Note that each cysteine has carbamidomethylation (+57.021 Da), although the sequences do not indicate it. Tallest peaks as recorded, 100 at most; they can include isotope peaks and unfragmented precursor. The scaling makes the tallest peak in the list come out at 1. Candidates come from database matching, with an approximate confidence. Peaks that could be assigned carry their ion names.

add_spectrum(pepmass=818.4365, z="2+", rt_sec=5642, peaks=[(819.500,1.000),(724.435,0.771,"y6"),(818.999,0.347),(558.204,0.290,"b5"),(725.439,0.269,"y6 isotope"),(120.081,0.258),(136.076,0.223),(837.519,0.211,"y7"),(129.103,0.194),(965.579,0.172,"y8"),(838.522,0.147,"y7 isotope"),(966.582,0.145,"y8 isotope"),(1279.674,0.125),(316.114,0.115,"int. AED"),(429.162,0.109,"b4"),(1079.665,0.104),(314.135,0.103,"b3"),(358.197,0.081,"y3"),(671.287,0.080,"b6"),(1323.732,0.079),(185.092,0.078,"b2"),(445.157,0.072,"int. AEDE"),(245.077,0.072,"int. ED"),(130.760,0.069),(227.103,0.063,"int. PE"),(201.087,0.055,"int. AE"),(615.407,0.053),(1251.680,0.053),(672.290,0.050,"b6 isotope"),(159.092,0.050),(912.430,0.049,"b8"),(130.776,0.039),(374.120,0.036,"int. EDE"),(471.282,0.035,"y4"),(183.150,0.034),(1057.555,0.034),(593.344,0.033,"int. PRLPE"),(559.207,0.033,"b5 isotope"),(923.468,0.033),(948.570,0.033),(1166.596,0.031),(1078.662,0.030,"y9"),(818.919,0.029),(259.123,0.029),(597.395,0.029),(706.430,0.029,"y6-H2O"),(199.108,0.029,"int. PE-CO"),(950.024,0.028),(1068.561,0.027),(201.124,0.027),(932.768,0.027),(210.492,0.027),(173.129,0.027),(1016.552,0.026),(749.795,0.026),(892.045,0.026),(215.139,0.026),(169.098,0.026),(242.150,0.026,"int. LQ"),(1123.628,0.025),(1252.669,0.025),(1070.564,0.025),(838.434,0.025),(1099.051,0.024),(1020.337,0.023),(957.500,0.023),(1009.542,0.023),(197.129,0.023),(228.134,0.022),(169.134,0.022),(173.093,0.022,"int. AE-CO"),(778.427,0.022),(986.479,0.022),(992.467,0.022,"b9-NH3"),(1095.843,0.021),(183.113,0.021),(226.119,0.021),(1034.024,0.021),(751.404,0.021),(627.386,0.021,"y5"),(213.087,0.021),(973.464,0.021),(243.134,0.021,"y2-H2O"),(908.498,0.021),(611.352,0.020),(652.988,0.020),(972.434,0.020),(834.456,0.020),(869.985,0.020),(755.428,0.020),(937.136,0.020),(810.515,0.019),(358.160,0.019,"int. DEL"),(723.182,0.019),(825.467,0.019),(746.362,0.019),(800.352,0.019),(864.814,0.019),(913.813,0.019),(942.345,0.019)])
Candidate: [Acetyl]-AAEDELQLPRLPEL
P(correct): 99%
Other candidates: none found
PTMs: acetylation on the N-terminus; Elemental formula: C72H118N18O25; Monoisotopic mass: 1634.8516 Da; Precursor mass error: +4.2 ppm; Source protein: Immunoglobulin-binding protein 1 (IGBP1, P78318); Protein positions: 2-15; Taxon: Homo sapiens; Order not shown by the fragments: A1-A2, P12-L14

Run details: The sample was obtained from Homo sapiens. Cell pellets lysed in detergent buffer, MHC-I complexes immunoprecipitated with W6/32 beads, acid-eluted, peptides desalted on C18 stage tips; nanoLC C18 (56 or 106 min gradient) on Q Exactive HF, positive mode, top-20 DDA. The peptides under study were measured in the absence of a protease digestion step. The instrument in this experiment was Q Exactive HF.